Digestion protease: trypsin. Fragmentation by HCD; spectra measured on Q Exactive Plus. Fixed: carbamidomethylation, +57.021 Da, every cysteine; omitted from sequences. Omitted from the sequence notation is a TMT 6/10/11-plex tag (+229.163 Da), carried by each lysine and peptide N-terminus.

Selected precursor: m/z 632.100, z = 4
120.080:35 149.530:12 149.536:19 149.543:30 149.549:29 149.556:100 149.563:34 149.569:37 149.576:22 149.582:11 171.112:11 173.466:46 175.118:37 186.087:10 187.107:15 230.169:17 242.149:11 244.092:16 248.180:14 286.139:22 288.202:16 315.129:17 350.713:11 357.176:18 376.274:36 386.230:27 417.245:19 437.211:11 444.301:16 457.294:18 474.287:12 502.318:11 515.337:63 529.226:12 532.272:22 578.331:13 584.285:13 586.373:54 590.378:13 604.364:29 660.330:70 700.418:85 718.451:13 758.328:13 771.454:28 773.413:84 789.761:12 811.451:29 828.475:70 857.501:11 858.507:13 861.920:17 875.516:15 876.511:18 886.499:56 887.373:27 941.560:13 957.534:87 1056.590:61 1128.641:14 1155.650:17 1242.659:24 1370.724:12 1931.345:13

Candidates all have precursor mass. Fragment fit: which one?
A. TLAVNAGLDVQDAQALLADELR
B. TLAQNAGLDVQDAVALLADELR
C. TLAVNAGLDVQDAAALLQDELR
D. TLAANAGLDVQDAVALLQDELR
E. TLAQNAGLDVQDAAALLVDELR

D.

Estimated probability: 0.99
Matched peaks:
int. GL 171.112
y1 175.118
int. AN 186.087
whole tag 230.169
int. LQ 242.149
int. QD 244.092
int. GLD 286.139
y2 288.202
int. QDA 315.129
int. LQD 357.176
y3 417.245
b2 444.301
b3 515.337
y4 532.272
b4 586.373
y5 660.330
b5 700.418
b6 771.454
y6 773.413
b7-NH3 811.451
b7 828.475
y7 886.499
b8 941.560
y8 957.534
b9 1056.590
b10 1155.650
y11 1242.659
y12 1370.724